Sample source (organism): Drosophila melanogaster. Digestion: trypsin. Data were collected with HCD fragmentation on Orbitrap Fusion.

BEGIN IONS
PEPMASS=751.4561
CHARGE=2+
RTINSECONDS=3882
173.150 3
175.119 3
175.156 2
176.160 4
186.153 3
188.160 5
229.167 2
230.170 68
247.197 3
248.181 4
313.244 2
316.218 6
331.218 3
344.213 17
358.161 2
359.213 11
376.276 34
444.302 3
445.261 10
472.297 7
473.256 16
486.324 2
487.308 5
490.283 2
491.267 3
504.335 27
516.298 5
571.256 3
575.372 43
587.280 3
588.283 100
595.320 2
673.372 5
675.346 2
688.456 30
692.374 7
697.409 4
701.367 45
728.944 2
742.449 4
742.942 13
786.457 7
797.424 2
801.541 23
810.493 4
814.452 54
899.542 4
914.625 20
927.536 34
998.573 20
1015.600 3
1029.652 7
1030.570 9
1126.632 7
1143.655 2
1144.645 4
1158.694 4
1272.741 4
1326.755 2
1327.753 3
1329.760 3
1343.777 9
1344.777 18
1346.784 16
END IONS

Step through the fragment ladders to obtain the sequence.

Precursor neutral mass is 1500.898 Da (m/z 751.4561, charge state 2+).

y ladder, read from the C-terminal end, beginning with water plus a proton (19.018):
y1 376.276: +357.258 = K(+229.16)
y2 504.335: +128.059 = Q
y3 575.372: +71.037 = A
y4 688.456: +113.084 = L/I
y5 801.541: +113.085 = L/I
y6 914.625: +113.084 = L/I
y7 1029.652: +115.027 = D
y8 1158.694: +129.042 = E
Remaining mass between the last y ion and MH+: 343.21 = N with the terminal +229.16

b ladder, starting at 1.007 for a proton, read from the N-terminus:
b1 344.213: +343.206 = N with the terminal +229.16
b2 473.256: +129.043 = E
b3 588.283: +115.027 = D
b4 701.367: +113.084 = L/I
b5 814.452: +113.085 = L/I
b6 927.536: +113.084 = L/I
b7 998.573: +71.037 = A
b8 1126.632: +128.059 = Q
Spacing between the final b ion and MH+ minus water: 357.26 = K(+229.16)

Peptide matched to the spectrum: [TMT6plex]-NEDILLAQK[TMT6plex], computed mass 1500.892 Da. The masses do not tell L from I, so that choice is not read from the ladders.

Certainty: very high, 99%
Fragment assignments:
y1: 376.276
y2: 504.335
y3: 575.372
y4: 688.456
y5: 801.541
y6: 914.625
y7: 1029.652
y8: 1158.694
b1: 344.213
b2: 473.256
b3: 588.283
b4: 701.367
b5: 814.452
b6: 927.536
b7: 998.573
b8: 1126.632
y2-H2O: 486.324
y2-NH3: 487.308
b3-NH3: 571.256
b5-NH3: 797.424
a1: 316.218
a2: 445.261
a4: 673.372
a5: 786.457
a6: 899.542
p-H2O++: 742.449
p-NH3++: 742.942
internal EDI: 358.161
tag ion: 230.170
Probable second peptide in the scan: [TMT6plex]-EIPQLPPPPER (2+, m/z 751.43): y1 175.119, b2 472.297, y5 595.320, y6 692.374, b4 697.409, b5 810.493, y9 1030.570, y10 1143.655, b10 1327.753